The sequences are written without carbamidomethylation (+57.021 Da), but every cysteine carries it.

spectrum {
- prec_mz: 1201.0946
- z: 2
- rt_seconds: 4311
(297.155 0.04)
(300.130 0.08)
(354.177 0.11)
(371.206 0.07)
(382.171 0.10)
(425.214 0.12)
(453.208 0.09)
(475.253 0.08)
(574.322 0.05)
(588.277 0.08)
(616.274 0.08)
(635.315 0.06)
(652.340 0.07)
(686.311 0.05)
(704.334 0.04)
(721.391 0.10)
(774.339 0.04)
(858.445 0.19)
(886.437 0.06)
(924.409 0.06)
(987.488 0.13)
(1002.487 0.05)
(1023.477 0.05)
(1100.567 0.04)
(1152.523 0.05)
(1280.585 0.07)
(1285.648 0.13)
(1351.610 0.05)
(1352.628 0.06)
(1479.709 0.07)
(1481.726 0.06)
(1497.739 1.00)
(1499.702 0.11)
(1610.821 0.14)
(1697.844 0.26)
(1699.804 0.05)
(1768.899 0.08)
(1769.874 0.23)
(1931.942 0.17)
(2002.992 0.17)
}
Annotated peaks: 300.130 b4, 382.171 b5-NH3, 453.208 b6-NH3, 475.253 y4, 574.322 y5, 616.274 b7-NH3, 704.334 b8, 721.391 y6, 774.339 b9-NH3, 858.445 y7, 886.437 b10-H2O, 987.488 y8, 1100.567 y9, 1285.648 y11, 1479.709 y13-H2O, 1497.739 y13, 1610.821 y14, 1697.844 y15, 1768.899 y16, 1931.942 y17, 2002.992 y18
Possible sequences:
1. GANGVAYASLPDNAIEHFVEQAK, 0.99
Molecular formula: C106H161N29O35; Theoretical neutral mass: 2400.1710 Da; Backbone bonds with an ion: 14 of 22; Organism: Sordaria macrospora; Observed mass: 2400.175 Da; Residues whose order the peaks leave open: G1-G4, P11-D12, N13-A14, E20-K23

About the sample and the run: The origin of the sample is Sordaria macrospora. Sample details: strain: R19027 (wild type); genotype: wild type; genome: PRJNA391581; material: mycelium; time: 7 days; medium: BMM liquid medium; method: trypsin digestion, pH 8. Digestion enzyme: trypsin.